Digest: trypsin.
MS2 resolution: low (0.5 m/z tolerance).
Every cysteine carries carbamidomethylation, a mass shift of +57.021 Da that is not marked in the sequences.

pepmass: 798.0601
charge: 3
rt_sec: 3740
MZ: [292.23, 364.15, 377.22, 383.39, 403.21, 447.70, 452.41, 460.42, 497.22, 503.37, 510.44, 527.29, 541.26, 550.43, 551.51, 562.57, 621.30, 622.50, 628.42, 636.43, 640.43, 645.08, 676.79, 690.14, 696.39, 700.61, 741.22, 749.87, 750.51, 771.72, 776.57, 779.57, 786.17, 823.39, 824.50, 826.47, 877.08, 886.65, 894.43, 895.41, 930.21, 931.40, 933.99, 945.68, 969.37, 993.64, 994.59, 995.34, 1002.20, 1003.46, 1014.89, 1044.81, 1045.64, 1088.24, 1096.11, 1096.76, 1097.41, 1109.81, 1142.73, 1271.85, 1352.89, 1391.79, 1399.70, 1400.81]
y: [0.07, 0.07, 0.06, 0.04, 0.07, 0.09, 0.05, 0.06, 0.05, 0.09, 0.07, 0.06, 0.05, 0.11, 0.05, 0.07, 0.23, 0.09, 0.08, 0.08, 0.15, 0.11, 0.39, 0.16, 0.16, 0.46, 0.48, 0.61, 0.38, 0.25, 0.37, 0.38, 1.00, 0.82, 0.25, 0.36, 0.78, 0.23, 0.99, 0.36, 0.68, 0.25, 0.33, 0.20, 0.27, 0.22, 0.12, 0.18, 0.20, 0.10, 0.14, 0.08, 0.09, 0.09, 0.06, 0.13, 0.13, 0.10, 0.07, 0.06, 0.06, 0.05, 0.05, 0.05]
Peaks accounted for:
- b3, 403.21
- y3, 460.42
- b11^2+, 700.61
- b6, 776.57
- b13^2+, 786.17
- y8, 993.64
- y8 iso1, 994.59
- y16^2+, 995.34
- b17^2+, 1044.81
- b18^2+, 1109.81
- b11, 1399.70
- b11 iso1, 1400.81
Peptide: ESWIMEQEIPRTAVFDRER
ID confidence: 40%
Competing matches: something unlisted, probability 60%
Precursor neutral mass: 2391.158 Da